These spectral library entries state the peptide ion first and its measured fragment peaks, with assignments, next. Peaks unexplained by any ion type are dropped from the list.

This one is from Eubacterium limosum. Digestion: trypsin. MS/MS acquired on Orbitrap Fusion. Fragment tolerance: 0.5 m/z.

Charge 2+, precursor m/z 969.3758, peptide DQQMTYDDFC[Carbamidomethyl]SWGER
BEGIN PEAKS
355.13/28 [b3-NH3]
361.30/33 [y3]
503.25/25 [b4]
547.38/38 [y4]
604.43/28 [b5]
634.36/31 [y5]
794.38/60 [y6]
795.35/22 [y6 M+1]
838.99/29 [y13-H2O²⁺]
847.84/67 [y13²⁺]
941.49/27 [y7]
1056.44/43 [y8]
1126.56/34 [b9-H2O]
1171.54/71 [y9]
1172.54/60 [y9 M+1]
1286.45/26 [b10-H2O]
1304.54/36 [b10]
1334.61/100 [y10]
1435.56/81 [y11]
1436.74/62 [y11 M+1]
END PEAKS
Confidence: very strong, 99%

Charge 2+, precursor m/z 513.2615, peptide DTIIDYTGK
BEGIN PEAKS
187.17/13 [y2-NH3]
189.07/11 [a2]
217.21/14 [b2]
305.29/8 [y3]
312.22/31 [b3-H2O]
330.23/7 [b3]
405.49/19 [y7²⁺]
443.47/20 [b4]
504.08/100 [prec-H2O²⁺]
583.31/37 [y5]
584.49/7 [y5 M+1]
696.37/96 [y6]
697.41/25 [y6 M+1]
809.52/43 [y7]
END PEAKS
Confidence: very strong, 99%